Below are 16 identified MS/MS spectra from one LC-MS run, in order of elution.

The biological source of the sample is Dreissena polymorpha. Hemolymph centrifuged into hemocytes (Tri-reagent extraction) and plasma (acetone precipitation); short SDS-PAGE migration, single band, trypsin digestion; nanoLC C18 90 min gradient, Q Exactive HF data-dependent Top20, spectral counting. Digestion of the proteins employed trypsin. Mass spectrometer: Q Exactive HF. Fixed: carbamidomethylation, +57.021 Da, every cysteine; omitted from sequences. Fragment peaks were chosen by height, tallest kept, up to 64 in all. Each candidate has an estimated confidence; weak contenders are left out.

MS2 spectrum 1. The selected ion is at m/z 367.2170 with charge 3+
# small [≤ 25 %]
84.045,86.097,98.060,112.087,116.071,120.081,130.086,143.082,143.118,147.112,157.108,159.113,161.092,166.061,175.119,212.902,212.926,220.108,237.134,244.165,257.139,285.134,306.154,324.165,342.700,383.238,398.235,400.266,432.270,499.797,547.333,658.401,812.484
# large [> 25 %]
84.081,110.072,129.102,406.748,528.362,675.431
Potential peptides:
- TSVHFKRPK (near certain)
Share of listed intensity explained: 76%; Bonds covered: 7 of 8; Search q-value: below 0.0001; Source protein: Large ribosomal subunit protein uL23 N-terminal domain-containing protein (DPMN_178957, A0A9D4EG16)
Explained peaks:
| m/z | ion |
|---|---|
| 147.112 | y1 +K |
| 244.165 | y2 +P |
| 400.266 | y3 +R |
| 528.362 | y4 +K |
| 675.431 | y5 +F |
| 812.484 | y6 +H |
| 406.748 | y6²⁺ |
| 499.797 | y8²⁺ +SV |
| 129.102 | y1-H2O |
| 130.086 | y1-NH3 |
| 383.238 | y3-NH3 |
| 658.401 | y5-NH3 |
| 398.235 | y6-NH3²⁺ |
| 161.092 | a2 |
| 237.134 | int(VH) |
| 257.139 | int(HF-CO) |
| 285.134 | int(HF) |
| 306.154 | int(SVH-H2O) |
| 324.165 | int(SVH) |
| 432.270 | int(FKR) |
| 84.081 | imm K-NH3 |
| 110.072 | imm H |
| 112.087 | imm R-NH3 |
| 120.081 | imm F |

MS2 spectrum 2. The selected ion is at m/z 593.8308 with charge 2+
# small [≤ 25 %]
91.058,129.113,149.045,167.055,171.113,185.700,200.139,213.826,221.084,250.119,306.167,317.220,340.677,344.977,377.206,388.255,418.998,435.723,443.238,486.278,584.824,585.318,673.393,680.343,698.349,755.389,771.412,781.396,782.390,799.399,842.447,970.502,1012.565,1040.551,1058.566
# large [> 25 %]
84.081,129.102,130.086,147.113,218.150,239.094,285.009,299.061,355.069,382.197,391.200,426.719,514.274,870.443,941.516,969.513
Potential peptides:
- RSGAAAPSTAVAK (near certain)
Share of listed intensity explained: 68%; Bonds covered: 8 of 12; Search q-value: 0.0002; Source protein: Ribosomal protein L37 (DPMN_084408, A0A9D3YDS1)
Explained peaks:
| m/z | ion |
|---|---|
| 147.113 | y1 +K |
| 218.150 | y2 +A |
| 317.220 | y3 +V |
| 388.255 | y4 +A |
| 673.393 | y7 +PST |
| 443.238 | b5 |
| 514.274 | b6 +A |
| 306.167 | b7²⁺ +P |
| 698.349 | b8 +S |
| 799.399 | b9 +T |
| 870.443 | b10 +A |
| 435.723 | b10²⁺ |
| 969.513 | b11 +V |
| 1040.551 | b12 +A |
| 129.102 | y1-H2O |
| 130.086 | y1-NH3 |
| 200.139 | y2-H2O |
| 680.343 | b8-H2O |
| 340.677 | b8-H2O²⁺ |
| 781.396 | b9-H2O |
| 782.390 | b9-NH3 |
| 391.200 | b9-H2O²⁺ |
| 426.719 | b10-H2O²⁺ |
| 129.113 | a1 |
| 486.278 | a6 |
| 771.412 | a9 |
| 842.447 | a10 |
| 941.516 | a11 |
| 584.824 | precursor-H2O²⁺ |
| 585.318 | precursor-NH3²⁺ |
| 171.113 | int(AV) |
| 84.081 | imm K-NH3 |

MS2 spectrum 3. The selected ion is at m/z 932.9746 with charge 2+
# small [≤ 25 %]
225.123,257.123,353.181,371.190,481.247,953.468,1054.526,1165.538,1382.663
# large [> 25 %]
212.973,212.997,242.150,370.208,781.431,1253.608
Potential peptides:
- IQQLEAQTGDKSQYQK (very likely)
Share of listed intensity explained: 82%; Bonds covered: 7 of 15; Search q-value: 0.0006; Source protein: Uncharacterized protein (DPMN_088340, A0A9D4QX75)
Explained peaks:
| m/z | ion |
|---|---|
| 781.431 | y6 |
| 953.468 | y8 +GD |
| 1054.526 | y9 +T |
| 1253.608 | y11 +AQ |
| 1382.663 | y12 +E |
| 242.150 | b2 +IQ |
| 370.208 | b3 +Q |
| 1165.538 | y10-NH3 |
| 225.123 | b2-NH3 |
| 353.181 | b3-NH3 |
| 257.123 | int(QQ) |
| 371.190 | int(QLE) |

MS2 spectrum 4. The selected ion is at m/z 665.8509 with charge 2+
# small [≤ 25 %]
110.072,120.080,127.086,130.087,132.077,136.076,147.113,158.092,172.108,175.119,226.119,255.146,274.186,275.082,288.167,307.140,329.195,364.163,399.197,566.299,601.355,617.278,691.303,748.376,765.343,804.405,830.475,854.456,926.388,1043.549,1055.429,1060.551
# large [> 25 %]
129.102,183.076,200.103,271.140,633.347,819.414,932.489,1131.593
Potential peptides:
- AQAQIADRLGCK (near certain)
Share of listed intensity explained: 69%; Bonds covered: 10 of 11; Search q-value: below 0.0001
Explained peaks:
| m/z | ion |
|---|---|
| 147.113 | y1 +K |
| 307.140 | y2 +C |
| 364.163 | y3 +G |
| 633.347 | y5 +RL |
| 748.376 | y6 +D |
| 819.414 | y7 +A |
| 932.489 | y8 +I |
| 1060.551 | y9 +Q |
| 1131.593 | y10 +A |
| 566.299 | y10²⁺ |
| 200.103 | b2 +AQ |
| 271.140 | b3 +A |
| 399.197 | b4 +Q |
| 854.456 | b8 |
| 129.102 | y1-H2O |
| 130.087 | y1-NH3 |
| 183.076 | b2-NH3 |
| 172.108 | a2 |

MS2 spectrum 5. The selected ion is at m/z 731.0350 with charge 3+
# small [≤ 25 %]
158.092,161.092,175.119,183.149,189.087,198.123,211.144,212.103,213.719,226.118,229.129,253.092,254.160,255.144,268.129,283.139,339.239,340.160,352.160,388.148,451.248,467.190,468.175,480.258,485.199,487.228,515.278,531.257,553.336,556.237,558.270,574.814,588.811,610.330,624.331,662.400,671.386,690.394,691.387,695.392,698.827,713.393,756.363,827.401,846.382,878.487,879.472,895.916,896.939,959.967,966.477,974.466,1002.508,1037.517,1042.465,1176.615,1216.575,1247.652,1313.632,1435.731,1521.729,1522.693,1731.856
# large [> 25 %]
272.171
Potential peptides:
- STPIKVDHPNQFAPQGSDPR (near certain)
Share of listed intensity explained: 80%; Bonds covered: 10 of 19; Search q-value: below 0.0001; Source protein: Class II aldolase/adducin N-terminal domain-containing protein (DPMN_165753, A0A9D4ITJ5)
Explained peaks:
| m/z | ion |
|---|---|
| 175.119 | y1 +R |
| 272.171 | y2 +P |
| 531.257 | y5 +GSD |
| 756.363 | y7 +PQ |
| 827.401 | y8 +A |
| 974.466 | y9 +F |
| 1216.575 | y11 +NQ |
| 1313.632 | y12 +P |
| 896.939 | y16²⁺ |
| 189.087 | b2 +ST |
| 1435.731 | b13 |
| 158.092 | y1-NH3 |
| 254.160 | y2-H2O |
| 255.144 | y2-NH3 |
| 268.129 | b3-H2O |
| 161.092 | a2 |
| 183.149 | int(PI-CO) |
| 198.123 | int(PQ-CO) |
| 211.144 | int(PI) |
| 212.103 | int(PN) |
| 226.118 | int(PQ) |
| 253.092 | int(DH) |
| 283.139 | int(PQG) |
| 339.239 | int(PIK) |
| 340.160 | int(PNQ) |
| 352.160 | int(VDH) |
| 388.148 | int(QGSD) |
| 480.258 | int(KVDH) |
| 485.199 | int(PQGSD) |
| 487.228 | int(PNQF) |
| 553.336 | int(PIKVD) |
| 558.270 | int(PNQFA) |
| 690.394 | int(PIKVDH) |

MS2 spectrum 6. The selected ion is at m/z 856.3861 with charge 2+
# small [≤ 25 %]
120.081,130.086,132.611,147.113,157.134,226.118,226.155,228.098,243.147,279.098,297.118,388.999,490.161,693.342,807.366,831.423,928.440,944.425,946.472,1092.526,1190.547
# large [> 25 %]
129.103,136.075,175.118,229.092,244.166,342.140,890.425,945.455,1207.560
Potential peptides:
- [+42.0106]-ANNYDFNSEENKPK (near certain)
Share of listed intensity explained: 70%; Bonds covered: 8 of 13; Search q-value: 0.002; Source protein: Son of sevenless (DPMN_095605, A0A9D4R3Z7)
Explained peaks:
| m/z | ion |
|---|---|
| 147.113 | y1 +K |
| 244.166 | y2 +P |
| 831.423 | y7 |
| 945.455 | y8 +N |
| 1092.526 | y9 +F |
| 1207.560 | y10 +D |
| 228.098 | b2 +[+42.0106]-AN |
| 342.140 | b3 +N |
| 129.103 | y1-H2O |
| 130.086 | y1-NH3 |
| 226.155 | y2-H2O |
| 928.440 | y8-NH3 |
| 229.092 | int(NN) |
| 243.147 | int(NK) |
| 279.098 | int(YD) |
| 120.081 | imm F |
| 136.075 | imm Y |

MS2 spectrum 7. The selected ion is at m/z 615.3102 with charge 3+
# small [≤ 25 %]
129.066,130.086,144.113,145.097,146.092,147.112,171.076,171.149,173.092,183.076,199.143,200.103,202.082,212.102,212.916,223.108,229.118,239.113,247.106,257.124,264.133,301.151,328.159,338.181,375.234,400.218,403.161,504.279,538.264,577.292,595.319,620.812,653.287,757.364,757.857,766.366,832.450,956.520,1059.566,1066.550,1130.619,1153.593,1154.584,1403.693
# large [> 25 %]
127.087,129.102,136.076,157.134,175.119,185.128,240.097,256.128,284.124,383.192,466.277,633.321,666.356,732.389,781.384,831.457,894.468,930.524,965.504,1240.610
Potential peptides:
- LAQQYSSTALDAEYRK (near certain)
Share of listed intensity explained: 38%; Bonds covered: 12 of 15; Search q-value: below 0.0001
Explained peaks:
| m/z | ion |
|---|---|
| 147.112 | y1 +K |
| 466.277 | y3 +YR |
| 595.319 | y4 +E |
| 666.356 | y5 +A |
| 781.384 | y6 +D |
| 894.468 | y7 +L |
| 965.504 | y8 +A |
| 1066.550 | y9 +T |
| 1153.593 | y10 +S |
| 577.292 | y10²⁺ |
| 1240.610 | y11 +S |
| 620.812 | y11²⁺ |
| 766.366 | y13²⁺ +QY |
| 185.128 | b2 +LA |
| 129.102 | y1-H2O |
| 130.086 | y1-NH3 |
| 757.364 | y13-H2O²⁺ |
| 757.857 | y13-NH3²⁺ |
| 157.134 | a2 |
| 328.159 | int(AQQ) |
| 136.076 | imm Y |

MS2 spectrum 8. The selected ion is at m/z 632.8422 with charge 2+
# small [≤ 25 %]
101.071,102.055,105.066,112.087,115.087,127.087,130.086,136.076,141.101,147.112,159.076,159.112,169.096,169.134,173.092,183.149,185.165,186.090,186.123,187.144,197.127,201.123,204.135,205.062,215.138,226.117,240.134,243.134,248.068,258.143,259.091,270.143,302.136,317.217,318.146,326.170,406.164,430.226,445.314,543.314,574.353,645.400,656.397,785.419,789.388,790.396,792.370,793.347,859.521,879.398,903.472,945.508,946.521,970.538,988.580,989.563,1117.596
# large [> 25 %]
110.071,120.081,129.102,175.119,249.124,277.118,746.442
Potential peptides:
- FEELTAEKLGK (near certain)
Share of listed intensity explained: 65%; Bonds covered: 10 of 10; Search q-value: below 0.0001; Source protein: T-complex protein 1 subunit epsilon (DPMN_078867, A0A9D3YRZ6)
Explained peaks:
| m/z | ion |
|---|---|
| 147.112 | y1 +K |
| 204.135 | y2 +G |
| 317.217 | y3 +L |
| 445.314 | y4 +K |
| 574.353 | y5 +E |
| 645.400 | y6 +A |
| 746.442 | y7 +T |
| 859.521 | y8 +L |
| 988.580 | y9 +E |
| 1117.596 | y10 +E |
| 277.118 | b2 +FE |
| 406.164 | b3 +E |
| 129.102 | y1-H2O |
| 130.086 | y1-NH3 |
| 186.123 | y2-H2O |
| 970.538 | y9-H2O |
| 249.124 | a2 |
| 173.092 | int(TA) |
| 187.144 | int(LT-CO) |
| 197.127 | int(LT-H2O) |
| 215.138 | int(LT) |
| 240.134 | int(EK-H2O) |
| 243.134 | int(EL) |
| 258.143 | int(EK) |
| 259.091 | int(EE) |
| 302.136 | int(TAE) |
| 102.055 | imm E |
| 120.081 | imm F |

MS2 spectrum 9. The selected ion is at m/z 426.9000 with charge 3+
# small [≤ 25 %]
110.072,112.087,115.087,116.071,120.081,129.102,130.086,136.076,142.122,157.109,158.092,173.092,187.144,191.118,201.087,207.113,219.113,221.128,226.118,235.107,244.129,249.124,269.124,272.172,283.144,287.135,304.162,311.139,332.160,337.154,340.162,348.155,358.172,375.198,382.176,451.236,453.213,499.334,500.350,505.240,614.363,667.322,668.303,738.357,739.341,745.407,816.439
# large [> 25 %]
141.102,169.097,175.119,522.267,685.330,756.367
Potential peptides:
- LTTFAMDKVPR (very likely)
Share of listed intensity explained: 11%; Bonds covered: 6 of 10; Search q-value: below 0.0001; Source protein: proton-translocating NAD(P)(+) transhydrogenase (DPMN_021025, A0A9D4NLI1)
Explained peaks:
| m/z | ion |
|---|---|
| 175.119 | y1 +R |
| 272.172 | y2 +P |
| 499.334 | y4 +KV |
| 614.363 | y5 +D |
| 745.407 | y6 +M |
| 816.439 | y7 +A |
| 157.109 | y1-H2O |
| 158.092 | y1-NH3 |
| 187.144 | a2 |
| 112.087 | imm R-NH3 |
| 120.081 | imm F |

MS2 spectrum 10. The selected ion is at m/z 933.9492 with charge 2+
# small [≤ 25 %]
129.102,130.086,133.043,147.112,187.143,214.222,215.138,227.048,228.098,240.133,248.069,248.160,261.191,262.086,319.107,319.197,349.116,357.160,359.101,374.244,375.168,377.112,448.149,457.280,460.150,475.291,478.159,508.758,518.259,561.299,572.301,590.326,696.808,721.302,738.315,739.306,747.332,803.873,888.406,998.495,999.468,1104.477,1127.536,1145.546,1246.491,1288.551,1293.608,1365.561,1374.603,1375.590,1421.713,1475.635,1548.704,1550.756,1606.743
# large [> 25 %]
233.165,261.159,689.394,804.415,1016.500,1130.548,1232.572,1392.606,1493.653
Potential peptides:
- FIITCSEPDDVRDATK (near certain)
Share of listed intensity explained: 84%; Bonds covered: 12 of 15; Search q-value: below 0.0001
Explained peaks:
| m/z | ion |
|---|---|
| 147.112 | y1 +K |
| 248.160 | y2 +T |
| 319.197 | y3 +A |
| 590.326 | y5 +RD |
| 689.394 | y6 +V |
| 804.415 | y7 +D |
| 1016.500 | y9 +PD |
| 508.758 | y9²⁺ |
| 1145.546 | y10 +E |
| 1232.572 | y11 +S |
| 1392.606 | y12 +C |
| 696.808 | y12²⁺ |
| 1493.653 | y13 +T |
| 747.332 | y13²⁺ |
| 1606.743 | y14 +I |
| 803.873 | y14²⁺ |
| 261.159 | b2 +FI |
| 374.244 | b3 +I |
| 475.291 | b4 +T |
| 1548.704 | b13 |
| 129.102 | y1-H2O |
| 130.086 | y1-NH3 |
| 998.495 | y9-H2O |
| 999.468 | y9-NH3 |
| 1127.536 | y10-H2O |
| 1374.603 | y12-H2O |
| 1375.590 | y12-NH3 |
| 1475.635 | y13-H2O |
| 457.280 | b4-H2O |
| 233.165 | a2 |
| 187.143 | int(IT-CO) |
| 215.138 | int(IT) |
| 248.069 | int(CS) |
| 262.086 | int(TC) |
| 349.116 | int(TCS) |
| 357.160 | int(ITC-H2O) |
| 359.101 | int(CSE-H2O) |
| 375.168 | int(ITC) |
| 377.112 | int(CSE) |
| 478.159 | int(TCSE) |
| 133.043 | imm C(cam) |

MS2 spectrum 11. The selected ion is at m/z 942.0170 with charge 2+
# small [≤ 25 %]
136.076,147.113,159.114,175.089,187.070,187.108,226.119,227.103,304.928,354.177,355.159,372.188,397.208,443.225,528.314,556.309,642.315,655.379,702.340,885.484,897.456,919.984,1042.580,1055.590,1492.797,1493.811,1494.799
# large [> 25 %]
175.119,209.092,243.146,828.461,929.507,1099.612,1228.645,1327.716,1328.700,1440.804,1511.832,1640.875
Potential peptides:
- NKEAIVEGLTPEQVISR (near certain)
Share of listed intensity explained: 80%; Bonds covered: 10 of 16; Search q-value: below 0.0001; Source protein: t-SNARE coiled-coil homology domain-containing protein (DPMN_160642, A0A9D4EN82)
Explained peaks:
| m/z | ion |
|---|---|
| 175.119 | y1 +R |
| 828.461 | y7 |
| 929.507 | y8 +T |
| 1042.580 | y9 +L |
| 1099.612 | y10 +G |
| 1228.645 | y11 +E |
| 1327.716 | y12 +V |
| 1440.804 | y13 +I |
| 1511.832 | y14 +A |
| 1640.875 | y15 +E |
| 243.146 | b2 +NK |
| 372.188 | b3 +E |
| 443.225 | b4 +A |
| 556.309 | b5 +I |
| 655.379 | b6 +V |
| 1494.799 | y14-NH3 |
| 226.119 | b2-NH3 |
| 354.177 | b3-H2O |
| 355.159 | b3-NH3 |
| 528.314 | a5 |
| 187.070 | int(EG) |
| 209.092 | int(PE-H2O) |
| 227.103 | int(PE) |

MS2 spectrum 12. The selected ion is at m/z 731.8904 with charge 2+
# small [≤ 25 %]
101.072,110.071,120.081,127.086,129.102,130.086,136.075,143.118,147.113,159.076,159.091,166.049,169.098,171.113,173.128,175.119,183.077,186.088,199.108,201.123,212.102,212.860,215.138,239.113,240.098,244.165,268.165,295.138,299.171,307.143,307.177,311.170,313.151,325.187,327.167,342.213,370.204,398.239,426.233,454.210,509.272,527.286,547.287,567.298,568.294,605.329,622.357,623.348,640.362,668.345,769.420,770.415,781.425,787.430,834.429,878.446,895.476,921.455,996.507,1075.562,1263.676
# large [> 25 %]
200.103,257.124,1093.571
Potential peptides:
- AQGLPTNLTLFCK (near certain)
Share of listed intensity explained: 78%; Bonds covered: 11 of 12; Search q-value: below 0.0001
Explained peaks:
| m/z | ion |
|---|---|
| 147.113 | y1 +K |
| 307.143 | y2 +C |
| 454.210 | y3 +F |
| 567.298 | y4 +L |
| 668.345 | y5 +T |
| 781.425 | y6 +L |
| 895.476 | y7 +N |
| 996.507 | y8 +T |
| 1093.571 | y9 +P |
| 547.287 | y9²⁺ |
| 1263.676 | y11 +GL |
| 200.103 | b2 +AQ |
| 257.124 | b3 +G |
| 370.204 | b4 +L |
| 129.102 | y1-H2O |
| 130.086 | y1-NH3 |
| 878.446 | y7-NH3 |
| 1075.562 | y9-H2O |
| 183.077 | b2-NH3 |
| 239.113 | b3-H2O |
| 240.098 | b3-NH3 |
| 342.213 | a4 |
| 143.118 | int(GL-CO) |
| 171.113 | int(GL) |
| 186.088 | int(QG) |
| 199.108 | int(PT) |
| 215.138 | int(LT) |
| 268.165 | int(GLP) |
| 295.138 | int(PTN-H2O) |
| 299.171 | int(QGL) |
| 313.151 | int(PTN) |
| 426.233 | int(LPTN) |
| 640.362 | int(PTNLTL) |
| 101.072 | imm Q |
| 120.081 | imm F |

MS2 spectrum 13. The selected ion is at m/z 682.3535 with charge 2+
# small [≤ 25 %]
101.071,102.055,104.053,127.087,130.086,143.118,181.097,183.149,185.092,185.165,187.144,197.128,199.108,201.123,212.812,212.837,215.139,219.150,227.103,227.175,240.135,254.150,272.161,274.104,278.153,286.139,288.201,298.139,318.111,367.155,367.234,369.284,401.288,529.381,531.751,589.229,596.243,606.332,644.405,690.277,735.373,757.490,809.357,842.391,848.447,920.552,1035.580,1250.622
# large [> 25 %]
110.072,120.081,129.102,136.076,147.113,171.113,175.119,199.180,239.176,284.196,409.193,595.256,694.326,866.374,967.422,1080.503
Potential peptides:
- LGLLTGDVGEMMK (near certain)
Share of listed intensity explained: 45%; Bonds covered: 10 of 12; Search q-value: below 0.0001; Source protein: Xaa-Pro dipeptidase (DPMN_175637, A0A9D4IG83)
Explained peaks:
| m/z | ion |
|---|---|
| 147.113 | y1 +K |
| 278.153 | y2 +M |
| 409.193 | y3 +M |
| 595.256 | y5 +GE |
| 694.326 | y6 +V |
| 809.357 | y7 +D |
| 866.374 | y8 +G |
| 967.422 | y9 +T |
| 1080.503 | y10 +L |
| 171.113 | b2 +LG |
| 284.196 | b3 +L |
| 129.102 | y1-H2O |
| 130.086 | y1-NH3 |
| 531.751 | y10-H2O²⁺ |
| 143.118 | a2 |
| 254.150 | int(LTG-H2O) |
| 272.161 | int(LTG) |
| 274.104 | int(TGD) |
| 286.139 | int(VGE) |
| 318.111 | int(GEM) |
| 102.055 | imm E |
| 104.053 | imm M |

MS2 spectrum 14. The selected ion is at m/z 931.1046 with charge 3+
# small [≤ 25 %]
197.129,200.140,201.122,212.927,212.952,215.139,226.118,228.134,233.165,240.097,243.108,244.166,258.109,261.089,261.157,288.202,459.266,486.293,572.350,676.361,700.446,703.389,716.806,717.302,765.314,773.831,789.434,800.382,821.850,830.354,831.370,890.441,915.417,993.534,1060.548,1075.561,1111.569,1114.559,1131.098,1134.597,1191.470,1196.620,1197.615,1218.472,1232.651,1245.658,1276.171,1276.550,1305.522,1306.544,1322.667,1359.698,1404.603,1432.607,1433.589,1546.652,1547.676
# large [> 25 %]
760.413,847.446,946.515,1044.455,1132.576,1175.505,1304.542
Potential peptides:
- ITNDAREDEMEQNLGEVSGMLGNLR (near certain)
Share of listed intensity explained: 76%; Bonds covered: 17 of 24; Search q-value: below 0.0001; Source protein: Synaptosomal-associated protein (DPMN_102075, A0A9D4LK13)
Explained peaks:
| m/z | ion |
|---|---|
| 288.202 | y2 +LR |
| 459.266 | y4 +GN |
| 572.350 | y5 +L |
| 703.389 | y6 +M |
| 760.413 | y7 +G |
| 847.446 | y8 +S |
| 946.515 | y9 +V |
| 1075.561 | y10 +E |
| 1132.576 | y11 +G |
| 1245.658 | y12 +L |
| 1359.698 | y13 +N |
| 215.139 | b2 +IT |
| 800.382 | b7 |
| 915.417 | b8 +D |
| 1044.455 | b9 +E |
| 1175.505 | b10 +M |
| 1304.542 | b11 +E |
| 1432.607 | b12 +Q |
| 716.806 | b12²⁺ |
| 1546.652 | b13 +N |
| 773.831 | b13²⁺ |
| 830.354 | b14²⁺ +L |
| 1114.559 | y11-H2O |
| 197.129 | b2-H2O |
| 765.314 | b13-NH3²⁺ |
| 821.850 | b14-NH3²⁺ |
| 1276.550 | a11 |
| 1404.603 | a12 |
| 200.140 | int(NL-CO) |
| 228.134 | int(NL) |
| 240.097 | int(EQ-H2O) |
| 243.108 | int(QN) |
| 258.109 | int(EQ) |
| 261.089 | int(EM) |
| 717.302 | b12²⁺ iso1 |

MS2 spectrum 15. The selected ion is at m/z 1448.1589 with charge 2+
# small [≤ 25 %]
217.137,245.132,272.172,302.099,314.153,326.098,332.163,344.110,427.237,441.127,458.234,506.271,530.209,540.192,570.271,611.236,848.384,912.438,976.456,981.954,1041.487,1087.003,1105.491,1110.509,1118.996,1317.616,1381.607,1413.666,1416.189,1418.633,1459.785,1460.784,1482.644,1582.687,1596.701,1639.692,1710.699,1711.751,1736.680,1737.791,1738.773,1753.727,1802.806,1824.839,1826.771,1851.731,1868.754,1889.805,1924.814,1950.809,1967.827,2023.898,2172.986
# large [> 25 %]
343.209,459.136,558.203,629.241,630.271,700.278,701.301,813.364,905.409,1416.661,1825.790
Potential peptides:
- IMSIVDPNHSGYVTFECFLDFM[+15.9949]TR (very likely)
Share of listed intensity explained: 19%; Bonds covered: 7 of 23; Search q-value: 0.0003; Source protein: F-actin cross-linking protein (DPMN_090261, A0A9D4KXE1)
Explained peaks:
| m/z | ion |
|---|---|
| 570.271 | y4 |
| 1105.491 | y8 |
| 1381.607 | y10 +FE |
| 1482.644 | y11 +T |
| 1118.996 | y18²⁺ |
| 245.132 | b2 +IM |
| 332.163 | b3 +S |
| 1413.666 | b13 |
| 506.271 | y4-CH4SO |
| 1041.487 | y8-CH4SO |
| 1737.791 | y14-CH4SO |
| 1824.839 | y15-CH4SO |
| 2172.986 | y18-CH4SO |
| 1087.003 | y18-CH4SO²⁺ |
| 314.153 | b3-H2O |
| 427.237 | b4-H2O |
| 217.137 | a2 |

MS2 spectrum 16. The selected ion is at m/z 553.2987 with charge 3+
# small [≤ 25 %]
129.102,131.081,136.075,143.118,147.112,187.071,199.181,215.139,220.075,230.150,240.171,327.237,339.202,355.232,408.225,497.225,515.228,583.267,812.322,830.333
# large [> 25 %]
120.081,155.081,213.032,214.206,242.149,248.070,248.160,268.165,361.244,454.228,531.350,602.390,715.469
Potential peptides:
- SCPGIADELLAGILTK (near certain)
Share of listed intensity explained: 80%; Bonds covered: 9 of 15; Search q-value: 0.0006; Source protein: Programmed cell death protein 10 dimerisation domain-containing protein (DPMN_135116, A0A9D4G1A0)
Explained peaks:
| m/z | ion |
|---|---|
| 147.112 | y1 +K |
| 248.160 | y2 +T |
| 361.244 | y3 +L |
| 531.350 | y5 +GI |
| 602.390 | y6 +A |
| 715.469 | y7 +L |
| 248.070 | b2 +SC |
| 515.228 | b5 +PGI |
| 830.333 | b8 +ADE |
| 129.102 | y1-H2O |
| 230.150 | y2-H2O |
| 812.322 | b8-H2O |
| 220.075 | a2 |
| 155.081 | int(PG) |
| 187.071 | int(AD) |
| 215.139 | int(LT) |
| 242.149 | int(GIA) |
| 268.165 | int(PGI) |
| 339.202 | int(PGIA) |
| 355.232 | int(LLAG) |
| 454.228 | int(PGIAD) |